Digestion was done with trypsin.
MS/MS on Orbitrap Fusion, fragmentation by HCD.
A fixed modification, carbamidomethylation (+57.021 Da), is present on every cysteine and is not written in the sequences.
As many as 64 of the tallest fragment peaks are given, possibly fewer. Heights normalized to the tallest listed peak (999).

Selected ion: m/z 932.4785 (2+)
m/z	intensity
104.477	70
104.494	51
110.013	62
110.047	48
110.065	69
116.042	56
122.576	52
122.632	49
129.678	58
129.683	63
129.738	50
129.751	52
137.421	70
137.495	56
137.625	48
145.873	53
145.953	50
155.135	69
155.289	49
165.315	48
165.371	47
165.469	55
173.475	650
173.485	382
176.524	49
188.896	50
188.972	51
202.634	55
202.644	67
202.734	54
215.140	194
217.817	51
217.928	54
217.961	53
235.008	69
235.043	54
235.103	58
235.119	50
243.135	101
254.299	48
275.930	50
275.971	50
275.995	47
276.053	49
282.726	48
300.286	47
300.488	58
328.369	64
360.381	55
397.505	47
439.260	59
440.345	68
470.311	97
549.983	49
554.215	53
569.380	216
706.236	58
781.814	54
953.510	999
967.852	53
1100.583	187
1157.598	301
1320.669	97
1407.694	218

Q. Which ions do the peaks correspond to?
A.
470.31: y_4
569.38: y_5
953.51: y_9
1100.58: y_10
1157.60: y_11
1320.67: y_12
1407.69: y_13
243.14: b_2
439.26: b_4-H2O
215.14: a_2

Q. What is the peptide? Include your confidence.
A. ELLTSYGFPGDDVPVVR, 0.99

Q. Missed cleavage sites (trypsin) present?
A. No.